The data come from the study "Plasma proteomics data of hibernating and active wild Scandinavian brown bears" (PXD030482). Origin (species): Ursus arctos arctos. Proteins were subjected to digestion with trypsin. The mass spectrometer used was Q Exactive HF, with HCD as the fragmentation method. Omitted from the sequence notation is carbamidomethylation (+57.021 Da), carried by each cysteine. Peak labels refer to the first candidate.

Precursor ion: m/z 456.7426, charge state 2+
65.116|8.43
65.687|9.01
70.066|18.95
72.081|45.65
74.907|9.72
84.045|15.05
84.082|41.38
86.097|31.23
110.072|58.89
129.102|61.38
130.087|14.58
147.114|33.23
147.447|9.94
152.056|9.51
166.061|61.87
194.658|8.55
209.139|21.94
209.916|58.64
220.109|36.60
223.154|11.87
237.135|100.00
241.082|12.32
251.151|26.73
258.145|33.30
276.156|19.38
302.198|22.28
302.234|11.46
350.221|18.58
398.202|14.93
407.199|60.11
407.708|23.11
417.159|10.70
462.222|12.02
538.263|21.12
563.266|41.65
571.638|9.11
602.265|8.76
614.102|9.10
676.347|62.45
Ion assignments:
y1 +K	147.114
y2 +E	276.156
y4 +GE	462.222
y5 +T	563.266
y6 +L	676.347
b2 +VH	237.135
b3 +L	350.221
y1-H2O	129.102
y1-NH3	130.087
y2-H2O	258.145
y7-H2O^2	398.202
a2	209.139
internal HL	251.151
immonium V	72.081
immonium E-H2O	84.045
immonium K-NH3	84.082
immonium L/I	86.097
immonium H	110.072
Top hit: VHLTGEEK - 99%
Molecular formula: C39H65N11O14; Precursor error: -0.7 ppm; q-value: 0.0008; Neutral mass: 911.471 Da